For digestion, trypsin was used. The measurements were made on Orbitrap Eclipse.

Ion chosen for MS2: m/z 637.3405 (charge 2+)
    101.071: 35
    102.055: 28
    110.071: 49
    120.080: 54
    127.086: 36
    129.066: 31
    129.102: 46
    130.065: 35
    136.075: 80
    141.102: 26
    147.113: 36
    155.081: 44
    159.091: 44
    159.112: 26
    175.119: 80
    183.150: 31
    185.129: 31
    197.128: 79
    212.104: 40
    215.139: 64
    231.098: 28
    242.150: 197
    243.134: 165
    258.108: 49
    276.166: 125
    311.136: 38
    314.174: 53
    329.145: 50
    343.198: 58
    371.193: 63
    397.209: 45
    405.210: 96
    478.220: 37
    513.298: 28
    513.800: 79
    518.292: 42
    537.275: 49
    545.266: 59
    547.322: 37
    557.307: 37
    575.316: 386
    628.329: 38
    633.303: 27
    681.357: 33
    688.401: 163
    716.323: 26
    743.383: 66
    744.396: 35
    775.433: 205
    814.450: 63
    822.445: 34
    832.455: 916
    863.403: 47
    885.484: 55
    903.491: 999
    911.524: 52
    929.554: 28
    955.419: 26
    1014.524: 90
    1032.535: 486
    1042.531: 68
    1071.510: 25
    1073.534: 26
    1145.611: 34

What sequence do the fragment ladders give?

The precursor ion (m/z 637.3405, charge 2+) has a neutral mass of 1272.666 Da.

y ions read from the C-terminal end; the starting point is water plus a proton (19.018):
y1 175.119: +156.101 = R
y2 276.166: +101.047 = T
y3 405.210: +129.044 = E
y4 518.292: +113.082 = L/I
y5 575.316: +57.024 = G
y6 688.401: +113.085 = L/I
y7 775.433: +87.032 = S
y8 832.455: +57.022 = G
y9 903.491: +71.036 = A
y10 1032.535: +129.044 = E
y11 1145.611: +113.076 = L/I
From the last y ion to the intact peptide (MH+): 128.06 = a gap that could be Q, or A + G

We read the b series from the N-terminus, starting from a proton (1.007):
b(n) 129.066: +128.059 = a gap that could be Q, or A + G
b(n) 242.150: +113.084 = L/I
b(n) 371.193: +129.043 = E

That gives {128.059}LEAGSLGLETR; these steps do not settle the rest. L is written for L/I.

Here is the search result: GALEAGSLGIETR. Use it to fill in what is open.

128.059 = GA (calculated 128.059)
Peptide mass: 1272.667 Da (calculated).

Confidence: 99%
Annotation: a2 = 101.071 | imm(E) = 102.055 | b2 = 129.066 | y1 = 175.119 | AL internal = 185.129 | LE-CO internal = 215.139 | ET internal = 231.098 | b3 = 242.150 | LE internal = 243.134 | EAG internal = 258.108 | y2 = 276.166 | ALE internal = 314.174 | a4 = 343.198 | b4 = 371.193 | y3 = 405.210 | y4 = 518.292 | y5-H2O = 557.307 | y5 = 575.316 | b8-H2O = 681.357 | y6 = 688.401 | y7 = 775.433 | y8-H2O = 814.450 | y8 = 832.455 | y9-H2O = 885.484 | y9 = 903.491 | y10-H2O = 1014.524 | y10 = 1032.535 | y11 = 1145.611